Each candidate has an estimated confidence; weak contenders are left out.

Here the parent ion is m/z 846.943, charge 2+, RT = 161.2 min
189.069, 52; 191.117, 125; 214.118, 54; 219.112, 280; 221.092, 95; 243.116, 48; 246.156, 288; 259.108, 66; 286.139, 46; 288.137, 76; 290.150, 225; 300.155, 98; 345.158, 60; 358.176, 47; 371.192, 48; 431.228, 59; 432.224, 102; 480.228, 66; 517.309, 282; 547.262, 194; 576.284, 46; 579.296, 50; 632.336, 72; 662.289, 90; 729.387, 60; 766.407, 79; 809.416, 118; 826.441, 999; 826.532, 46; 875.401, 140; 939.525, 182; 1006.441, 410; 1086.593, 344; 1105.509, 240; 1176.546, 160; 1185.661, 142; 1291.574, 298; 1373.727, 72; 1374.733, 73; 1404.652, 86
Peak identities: internal-GVG at 214.12 | b(2) at 221.09 | internal-VGM at 288.14 | internal-GVGM at 345.16 | y(4) at 517.31 | y(5) at 632.34 | y(6) at 729.39 | y(7)-17 at 809.42 | y(7) at 826.44 | y(8) at 939.53 | y(9) at 1086.59 | y(10) at 1185.66 | y(12) at 1373.73 | y(12) isotope at 1374.73
Best candidate: YGVGMVFLPPDLTQR, probability 99%
Monoisotopic mass: 1691.8705 Da
Protein match: Glutamate synthase [NADPH] large chain (gltB, Q8KFC6)
Position in protein: 94-108
Neutral mass: 1691.871 Da
Order taken from the database: Y1-G2, G4-M5, L12-R15
Probably mixed in: FAALDAVMNVDWDAR (2+), giving b(2) at 219.11 | y(2) at 246.16 | b(3) at 290.15 | y(4) at 547.26 | y(5) at 662.29 | y(7) at 875.40 | y(8) at 1006.44 | y(9) at 1105.51 | y(10) at 1176.55 | y(11) at 1291.57 | y(12) at 1404.65

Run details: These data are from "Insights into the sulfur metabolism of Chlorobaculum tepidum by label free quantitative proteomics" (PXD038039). Taxonomy: Chlorobaculum tepidum TLS. Sample conditions: material: whole cell lysate; time: 20 hours post incubation. Protease for the digest: trypsin. The fragments were produced by HCD.